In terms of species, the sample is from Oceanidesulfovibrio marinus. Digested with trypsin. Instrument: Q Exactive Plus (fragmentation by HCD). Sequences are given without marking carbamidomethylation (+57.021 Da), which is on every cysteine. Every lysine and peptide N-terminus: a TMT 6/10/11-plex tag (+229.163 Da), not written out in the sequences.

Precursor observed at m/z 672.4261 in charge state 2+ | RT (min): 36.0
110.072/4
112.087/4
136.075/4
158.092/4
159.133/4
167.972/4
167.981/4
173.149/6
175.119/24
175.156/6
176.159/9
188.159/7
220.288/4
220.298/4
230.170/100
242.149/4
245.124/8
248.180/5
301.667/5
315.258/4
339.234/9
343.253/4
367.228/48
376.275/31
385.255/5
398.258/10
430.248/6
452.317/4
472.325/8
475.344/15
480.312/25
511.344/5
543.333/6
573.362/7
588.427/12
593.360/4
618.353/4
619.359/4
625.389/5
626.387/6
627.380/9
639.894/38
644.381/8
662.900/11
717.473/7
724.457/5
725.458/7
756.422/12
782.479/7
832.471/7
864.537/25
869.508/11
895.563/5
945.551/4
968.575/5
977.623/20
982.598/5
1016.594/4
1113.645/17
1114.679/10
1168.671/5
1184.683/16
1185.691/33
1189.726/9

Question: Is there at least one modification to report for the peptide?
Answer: No, there is none to report.

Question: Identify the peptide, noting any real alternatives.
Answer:
* HIFEIVK, probability 99%

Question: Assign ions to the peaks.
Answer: {"imm(H)": 110.07, "intact tag": 230.17, "a1": 339.23, "b1": 367.23, "y1": 376.28, "a2": 452.32, "y2": 475.34, "b2": 480.31, "y3": 588.43, "b3": 627.38, "y4": 717.47, "b4": 756.42, "y5": 864.54, "b5": 869.51, "b6": 968.58, "y6": 977.62}

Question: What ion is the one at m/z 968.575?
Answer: That peak, m/z 968.575, is b6: the first 6 residues (HIFEIV), charge 1+.

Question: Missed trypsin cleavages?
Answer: Missed cleavages: none.

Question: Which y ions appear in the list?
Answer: y1, y2, y3, y4, y5 and y6.

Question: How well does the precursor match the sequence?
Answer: Using the theoretical m/z of 672.4262, one obtains an error of -0.2 ppm.